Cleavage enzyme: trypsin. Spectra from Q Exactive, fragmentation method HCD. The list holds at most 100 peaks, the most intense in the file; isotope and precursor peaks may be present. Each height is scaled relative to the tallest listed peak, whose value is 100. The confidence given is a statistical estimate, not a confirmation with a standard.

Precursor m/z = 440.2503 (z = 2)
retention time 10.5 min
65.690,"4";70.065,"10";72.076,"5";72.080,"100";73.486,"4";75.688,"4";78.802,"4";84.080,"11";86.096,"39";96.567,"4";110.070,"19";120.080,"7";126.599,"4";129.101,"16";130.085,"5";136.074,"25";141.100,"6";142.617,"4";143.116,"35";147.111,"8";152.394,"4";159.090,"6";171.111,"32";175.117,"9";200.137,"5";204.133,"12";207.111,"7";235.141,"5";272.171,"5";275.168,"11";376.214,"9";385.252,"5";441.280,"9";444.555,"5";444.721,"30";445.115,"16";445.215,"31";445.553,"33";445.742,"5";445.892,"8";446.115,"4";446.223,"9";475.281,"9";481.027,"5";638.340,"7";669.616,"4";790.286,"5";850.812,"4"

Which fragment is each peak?
147.111	y1
204.133	y2
275.168	y3
376.214	y4
475.281	y5
638.340	y6
171.111	b2
129.101	y1-H2O
130.085	y1-NH3
143.116	a2
72.080	imm V
84.080	imm K-NH3
136.074	imm Y

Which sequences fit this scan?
{"VAAYVTAGK": 0.99}

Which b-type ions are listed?
b2.

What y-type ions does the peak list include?
y1, y2, y3, y4, y5 and y6.

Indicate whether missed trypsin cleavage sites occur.
No missed cleavages.